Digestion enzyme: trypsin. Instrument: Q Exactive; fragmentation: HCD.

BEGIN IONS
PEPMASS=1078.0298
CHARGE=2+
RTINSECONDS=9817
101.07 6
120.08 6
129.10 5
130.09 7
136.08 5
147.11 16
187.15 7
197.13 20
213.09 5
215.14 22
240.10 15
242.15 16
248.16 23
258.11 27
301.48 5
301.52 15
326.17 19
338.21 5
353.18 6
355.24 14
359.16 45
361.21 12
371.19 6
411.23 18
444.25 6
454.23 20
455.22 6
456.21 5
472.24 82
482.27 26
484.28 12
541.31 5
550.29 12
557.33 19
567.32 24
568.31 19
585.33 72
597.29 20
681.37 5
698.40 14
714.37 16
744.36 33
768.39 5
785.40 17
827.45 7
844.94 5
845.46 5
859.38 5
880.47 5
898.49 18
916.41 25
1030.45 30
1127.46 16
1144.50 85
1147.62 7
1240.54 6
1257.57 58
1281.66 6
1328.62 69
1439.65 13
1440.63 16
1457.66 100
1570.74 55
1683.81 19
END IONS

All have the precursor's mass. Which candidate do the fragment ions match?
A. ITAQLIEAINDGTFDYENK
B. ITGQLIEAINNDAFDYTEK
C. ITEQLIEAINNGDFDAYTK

Option C. Compare the matched b and y ions: 3 for A, 2 for B and 21 for C.

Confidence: firm
Marked peaks: 1457.66 y13, 1144.50 y10, 472.24 b4, 585.33 b5, 1328.62 y12, 1257.57 y11, 1570.74 y14, 359.16 int. TEQ, 744.36 y6, 1030.45 y9, 258.11 int. EQ, 482.27 y4, 916.41 y8, 567.32 b5-H2O, 248.16 y2, 215.14 b2, 597.29 y5, 454.23 b4-H2O, 197.13 b2-H2O, 326.17 b3-H2O, 1683.81 y15, 557.33 a5, 568.31 b5-NH3, 898.49 b8, 411.23 y3, 242.15 int. QL, 1440.63 y13-NH3, 1127.46 y10-NH3, 147.11 y1, 240.10 int. EQ-H2O, 698.40 b6, 355.24 int. QLI, 1439.65 y13-H2O, 484.28 int. EQLI, 827.45 b7, 187.15 a2, 130.09 y1-NH3, 353.18 int. EQL-H2O, 371.19 int. EQL, 1240.54 y11-NH3, 455.22 b4-NH3, 444.25 a4, 120.08 F immonium, 101.07 Q immonium, 880.47 b8-H2O, 129.10 y1-H2O, 859.38 y7, 681.37 b6-NH3, 136.08 Y immonium